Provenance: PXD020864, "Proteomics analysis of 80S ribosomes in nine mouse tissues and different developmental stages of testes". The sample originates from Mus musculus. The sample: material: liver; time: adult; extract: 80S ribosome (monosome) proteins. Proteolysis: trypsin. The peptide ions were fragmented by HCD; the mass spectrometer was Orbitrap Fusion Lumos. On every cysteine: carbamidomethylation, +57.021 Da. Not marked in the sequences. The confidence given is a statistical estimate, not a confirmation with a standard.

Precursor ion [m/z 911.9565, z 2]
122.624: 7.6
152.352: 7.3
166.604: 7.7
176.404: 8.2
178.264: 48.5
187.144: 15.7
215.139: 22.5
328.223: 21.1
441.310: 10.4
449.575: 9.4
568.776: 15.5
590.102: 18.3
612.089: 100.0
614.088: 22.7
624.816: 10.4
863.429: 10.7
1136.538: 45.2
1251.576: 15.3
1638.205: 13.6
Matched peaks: y9 (1136.538); y9^2 (568.776); y10 (1251.576); b2 (215.139); b3 (328.223); b4 (441.310); a2 (187.144)
Top candidate: TIILMDPFDDDLMKR (confidence 90%)
Modifications: none | Mass error: -1.1 ppm | Explained intensity: 36% | Bonds covered: 5 of 14 | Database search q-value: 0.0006 | Protein: Long-chain-fatty-acid--CoA ligase 5 (Acsl5, Q8JZR0) | Location: 208-222 | Neutral mass: 1821.898 Da